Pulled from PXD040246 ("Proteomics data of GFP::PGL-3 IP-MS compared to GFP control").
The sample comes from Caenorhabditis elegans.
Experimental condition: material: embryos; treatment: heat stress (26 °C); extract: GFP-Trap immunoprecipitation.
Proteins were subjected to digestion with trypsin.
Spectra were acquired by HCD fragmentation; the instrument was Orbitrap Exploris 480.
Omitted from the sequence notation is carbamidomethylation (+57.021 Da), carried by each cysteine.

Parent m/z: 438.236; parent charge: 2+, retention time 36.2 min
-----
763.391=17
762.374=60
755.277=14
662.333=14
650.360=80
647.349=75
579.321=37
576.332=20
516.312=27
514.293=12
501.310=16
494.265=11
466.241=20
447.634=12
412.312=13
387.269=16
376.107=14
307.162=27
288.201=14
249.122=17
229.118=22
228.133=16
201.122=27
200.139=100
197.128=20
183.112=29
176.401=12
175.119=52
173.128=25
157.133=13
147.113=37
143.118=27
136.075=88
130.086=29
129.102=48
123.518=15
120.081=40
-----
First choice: IDMEVLR
Confidence: 99%
Modified residues: none; Backbone bonds with an ion: 6 of 6; Species: Caenorhabditis elegans; Measured neutral mass: 874.457 Da; Residues the ladder does not order: none
Annotation: 647.349 = y5; 762.374 = y6; 175.119 = y1; 201.122 = a2; 516.312 = y4; 229.118 = b2; 387.269 = y3; 288.201 = y2